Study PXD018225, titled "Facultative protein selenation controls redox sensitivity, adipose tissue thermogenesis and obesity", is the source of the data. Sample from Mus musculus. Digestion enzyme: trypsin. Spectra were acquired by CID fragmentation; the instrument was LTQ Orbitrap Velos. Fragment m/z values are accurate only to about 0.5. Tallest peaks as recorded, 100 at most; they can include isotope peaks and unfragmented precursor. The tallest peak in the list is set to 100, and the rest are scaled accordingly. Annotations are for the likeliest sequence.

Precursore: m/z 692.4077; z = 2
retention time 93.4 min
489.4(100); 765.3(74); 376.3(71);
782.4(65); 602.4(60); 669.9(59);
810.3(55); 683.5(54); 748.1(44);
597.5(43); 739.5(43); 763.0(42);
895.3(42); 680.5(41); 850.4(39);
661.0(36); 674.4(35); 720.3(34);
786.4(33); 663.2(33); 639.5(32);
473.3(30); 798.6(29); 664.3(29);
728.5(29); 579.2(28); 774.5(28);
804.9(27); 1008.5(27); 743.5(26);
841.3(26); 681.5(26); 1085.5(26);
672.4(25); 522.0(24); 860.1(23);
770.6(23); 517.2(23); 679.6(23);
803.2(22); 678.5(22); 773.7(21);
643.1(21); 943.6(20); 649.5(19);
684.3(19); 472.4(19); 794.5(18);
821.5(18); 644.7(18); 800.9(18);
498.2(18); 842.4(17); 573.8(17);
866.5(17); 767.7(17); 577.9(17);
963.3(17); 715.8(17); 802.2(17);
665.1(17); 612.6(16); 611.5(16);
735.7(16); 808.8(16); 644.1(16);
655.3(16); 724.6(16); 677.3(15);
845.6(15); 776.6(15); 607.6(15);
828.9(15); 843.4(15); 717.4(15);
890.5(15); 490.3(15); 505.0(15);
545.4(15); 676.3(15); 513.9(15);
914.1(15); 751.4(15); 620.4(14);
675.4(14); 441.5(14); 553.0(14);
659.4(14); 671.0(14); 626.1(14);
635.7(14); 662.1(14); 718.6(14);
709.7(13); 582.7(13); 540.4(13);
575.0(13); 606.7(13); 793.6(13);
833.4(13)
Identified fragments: y1 = 376.3, y2 = 489.4, y2 iso1 = 490.3, b4 = 498.2, y3 = 602.4, precursor-H2O^2 = 683.5, y4 = 739.5, b6 = 782.4, b7 = 895.3, y6 = 943.6, b8 = 1008.5
Peptide call: C[+125.0477]IVGFHILK[+229.1629]
Posterior probability: 0.99
PTMs: N-ethylmaleimide on C1 and a TMT 6/10/11-plex tag on K9
Calculated monoisotopic mass: 1382.7947 Da
Intensity explained: 21%
Cleavages seen: 6 of 8
Protein match: Lysosomal-trafficking regulator (Lyst, P97412)
Protein's organism: Mus musculus
Precursor neutral mass: 1382.801 Da